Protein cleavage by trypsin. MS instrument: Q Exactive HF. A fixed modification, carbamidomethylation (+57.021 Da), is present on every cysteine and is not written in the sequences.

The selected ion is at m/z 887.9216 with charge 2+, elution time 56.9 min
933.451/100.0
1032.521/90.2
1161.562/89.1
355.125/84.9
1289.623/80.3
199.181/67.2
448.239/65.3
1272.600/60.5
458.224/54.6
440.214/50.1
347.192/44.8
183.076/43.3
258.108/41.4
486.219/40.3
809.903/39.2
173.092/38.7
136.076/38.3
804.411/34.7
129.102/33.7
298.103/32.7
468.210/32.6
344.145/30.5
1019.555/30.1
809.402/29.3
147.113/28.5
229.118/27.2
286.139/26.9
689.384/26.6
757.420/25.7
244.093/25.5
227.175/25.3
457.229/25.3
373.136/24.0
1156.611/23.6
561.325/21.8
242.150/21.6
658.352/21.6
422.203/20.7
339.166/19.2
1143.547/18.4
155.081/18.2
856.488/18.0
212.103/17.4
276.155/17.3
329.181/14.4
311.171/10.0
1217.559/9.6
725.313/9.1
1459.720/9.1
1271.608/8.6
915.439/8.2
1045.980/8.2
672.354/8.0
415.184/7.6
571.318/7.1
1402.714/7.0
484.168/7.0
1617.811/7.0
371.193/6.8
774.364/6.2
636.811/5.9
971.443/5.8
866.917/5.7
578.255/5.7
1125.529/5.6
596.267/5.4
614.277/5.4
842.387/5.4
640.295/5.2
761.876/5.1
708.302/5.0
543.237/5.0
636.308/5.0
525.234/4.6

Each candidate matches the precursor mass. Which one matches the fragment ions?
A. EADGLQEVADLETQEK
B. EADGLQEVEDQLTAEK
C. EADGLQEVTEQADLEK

It is B, EADGLQEVEDQLTAEK.

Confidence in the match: confident, 99%
Annotated peaks:
| m/z | ion |
|---|---|
| 129.10 | y1-H2O |
| 147.11 | y1 |
| 173.09 | a2 |
| 183.08 | b2-H2O |
| 229.12 | int EV |
| 242.15 | int LQ |
| 244.09 | int DQ |
| 258.11 | int QE |
| 276.16 | y2 |
| 286.14 | int DGL |
| 298.10 | b3-H2O |
| 329.18 | y3-H2O |
| 344.15 | int VED |
| 347.19 | y3 |
| 355.13 | b4-H2O |
| 371.19 | int LQE |
| 373.14 | b4 |
| 448.24 | y4 |
| 458.22 | y8-H2O 2+ |
| 468.21 | b5-H2O |
| 486.22 | b5 |
| 561.33 | y5 |
| 596.27 | b6-H2O |
| 614.28 | b6 |
| 636.31 | y11-H2O 2+ |
| 636.81 | y11-H2O 2+ iso1 |
| 672.35 | y6-NH3 |
| 689.38 | y6 |
| 725.31 | b7-H2O |
| 804.41 | y7 |
| 842.39 | b8 |
| 915.44 | y8-H2O |
| 933.45 | y8 |
| 1032.52 | y9 |
| 1143.55 | y10-H2O |
| 1161.56 | y10 |
| 1271.61 | y11-H2O |
| 1272.60 | y11-NH3 |
| 1289.62 | y11 |
| 1402.71 | y12 |
| 1459.72 | y13 |